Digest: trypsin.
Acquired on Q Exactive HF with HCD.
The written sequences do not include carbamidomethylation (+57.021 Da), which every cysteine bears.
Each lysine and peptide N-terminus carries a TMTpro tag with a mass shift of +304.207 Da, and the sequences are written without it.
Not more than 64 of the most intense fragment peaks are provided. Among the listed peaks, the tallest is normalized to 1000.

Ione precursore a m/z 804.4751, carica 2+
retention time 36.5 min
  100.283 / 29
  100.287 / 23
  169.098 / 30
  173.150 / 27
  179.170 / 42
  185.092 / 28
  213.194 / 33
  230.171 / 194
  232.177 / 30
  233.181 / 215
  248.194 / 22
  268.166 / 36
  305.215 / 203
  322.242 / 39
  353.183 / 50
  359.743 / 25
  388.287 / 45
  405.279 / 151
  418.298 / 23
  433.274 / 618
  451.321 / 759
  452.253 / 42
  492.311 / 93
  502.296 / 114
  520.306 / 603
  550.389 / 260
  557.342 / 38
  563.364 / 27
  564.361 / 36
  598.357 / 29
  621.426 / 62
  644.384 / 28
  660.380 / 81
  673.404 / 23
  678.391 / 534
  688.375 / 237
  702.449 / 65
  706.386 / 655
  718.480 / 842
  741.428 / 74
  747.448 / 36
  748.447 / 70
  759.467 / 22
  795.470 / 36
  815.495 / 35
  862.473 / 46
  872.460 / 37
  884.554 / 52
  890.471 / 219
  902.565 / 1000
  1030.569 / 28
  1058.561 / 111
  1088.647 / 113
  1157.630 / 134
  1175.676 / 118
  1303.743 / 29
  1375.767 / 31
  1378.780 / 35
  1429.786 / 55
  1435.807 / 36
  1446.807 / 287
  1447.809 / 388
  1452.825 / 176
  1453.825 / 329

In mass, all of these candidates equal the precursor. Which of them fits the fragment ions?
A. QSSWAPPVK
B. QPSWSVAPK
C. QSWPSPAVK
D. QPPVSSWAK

Answer: C

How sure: 0.99
Assigned peaks:
int PA: 169.098
int PS: 185.092
int PAV: 268.166
tag ion: 305.215
int PSPA: 353.183
y4++: 359.743
a1: 405.279
b1: 433.274
y1: 451.321
int PSPAV: 452.253
a2: 492.311
b2-H2O: 502.296
b2: 520.306
y2: 550.389
y3: 621.426
a3: 678.391
b3-H2O: 688.375
b3: 706.386
y4: 718.480
precursor-H2O++: 795.470
a5: 862.473
b5-H2O: 872.460
y6-H2O: 884.554
b5: 890.471
y6: 902.565
a7: 1030.569
b7: 1058.561
y7: 1088.647
b8: 1157.630
y8: 1175.676